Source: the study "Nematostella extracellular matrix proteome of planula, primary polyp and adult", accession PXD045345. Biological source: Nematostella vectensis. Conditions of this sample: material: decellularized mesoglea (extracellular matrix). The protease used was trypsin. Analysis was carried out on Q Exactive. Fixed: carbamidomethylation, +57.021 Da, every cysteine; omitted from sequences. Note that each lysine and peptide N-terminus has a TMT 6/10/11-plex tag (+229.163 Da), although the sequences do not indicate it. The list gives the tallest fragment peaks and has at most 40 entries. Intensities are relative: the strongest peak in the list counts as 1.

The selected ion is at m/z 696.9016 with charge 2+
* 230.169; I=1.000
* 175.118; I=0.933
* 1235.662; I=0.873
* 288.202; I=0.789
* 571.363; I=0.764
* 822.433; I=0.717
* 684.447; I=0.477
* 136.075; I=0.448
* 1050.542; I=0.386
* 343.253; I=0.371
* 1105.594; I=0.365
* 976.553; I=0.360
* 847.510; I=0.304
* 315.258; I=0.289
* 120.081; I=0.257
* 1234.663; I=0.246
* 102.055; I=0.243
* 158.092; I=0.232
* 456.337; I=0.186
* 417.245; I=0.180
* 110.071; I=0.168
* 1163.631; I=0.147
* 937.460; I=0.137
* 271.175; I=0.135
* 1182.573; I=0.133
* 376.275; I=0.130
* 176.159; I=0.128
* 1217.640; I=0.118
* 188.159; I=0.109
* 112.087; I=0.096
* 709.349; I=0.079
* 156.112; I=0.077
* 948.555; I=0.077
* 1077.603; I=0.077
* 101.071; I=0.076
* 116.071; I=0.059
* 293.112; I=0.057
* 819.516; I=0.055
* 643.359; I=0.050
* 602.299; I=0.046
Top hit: ILDLYEELR
Probability: 99%
PTMs: only the fixed ones; Calculated mass: 1391.7863 Da; Error: +1.7 ppm; Matched intensity: 77%; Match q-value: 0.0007; Source protein: Calponin-homology (CH) domain-containing protein (NEMVEDRAFT_v1g211305, A7SF38); Organism: Nematostella vectensis; Precursor neutral mass: 1391.789 Da; Order taken from the database: none
Annotation: 102.06 [Imm-E] | 112.09 [Imm-R-NH3] | 136.08 [Imm-Y] | 158.09 [y1-NH3] | 175.12 [y1] | 230.17 [intact tag] | 271.18 [y2-NH3] | 288.20 [y2] | 293.11 [int. YE] | 315.26 [a1] | 343.25 [b1] | 417.25 [y3] | 456.34 [b2] | 571.36 [b3] | 684.45 [b4] | 709.35 [y5] | 819.52 [a5] | 822.43 [y6] | 847.51 [b5] | 937.46 [y7] | 948.56 [a6] | 976.55 [b6] | 1050.54 [y8] | 1077.60 [a7] | 1105.59 [b7]